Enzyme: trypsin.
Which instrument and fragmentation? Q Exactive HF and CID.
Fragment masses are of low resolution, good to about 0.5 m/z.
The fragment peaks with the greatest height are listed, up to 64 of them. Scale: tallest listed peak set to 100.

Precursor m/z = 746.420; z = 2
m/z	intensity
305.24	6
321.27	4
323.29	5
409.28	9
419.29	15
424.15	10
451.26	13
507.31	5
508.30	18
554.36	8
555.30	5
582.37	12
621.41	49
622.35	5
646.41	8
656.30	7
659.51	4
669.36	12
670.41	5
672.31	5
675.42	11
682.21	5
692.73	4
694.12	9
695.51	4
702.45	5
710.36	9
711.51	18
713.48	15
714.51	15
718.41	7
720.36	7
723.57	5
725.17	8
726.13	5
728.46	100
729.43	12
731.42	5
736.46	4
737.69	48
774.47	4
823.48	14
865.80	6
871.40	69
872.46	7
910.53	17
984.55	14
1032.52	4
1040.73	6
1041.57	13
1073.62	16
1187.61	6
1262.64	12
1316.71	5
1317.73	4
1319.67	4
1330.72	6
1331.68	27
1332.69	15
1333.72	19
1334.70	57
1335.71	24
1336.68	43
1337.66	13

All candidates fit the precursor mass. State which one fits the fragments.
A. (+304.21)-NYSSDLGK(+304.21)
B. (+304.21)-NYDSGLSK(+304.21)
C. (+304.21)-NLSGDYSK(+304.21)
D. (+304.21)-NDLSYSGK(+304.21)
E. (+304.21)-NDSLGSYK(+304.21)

Candidate A.

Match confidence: confident
Ions assigned: 451.26 -> y(1); 508.30 -> y(2); 621.41 -> y(3); 736.46 -> y(4); 823.48 -> y(5); 910.53 -> y(6); 1073.62 -> y(7); 419.29 -> b(1); 582.37 -> b(2); 669.36 -> b(3); 871.40 -> b(5); 984.55 -> b(6); 1041.57 -> b(7); 718.41 -> y(4)-H2O; 554.36 -> a(2); 737.69 -> precursor-H2O 2+; 622.35 -> y(3) iso1; 670.41 -> b(3) iso1; 872.46 -> b(5) iso1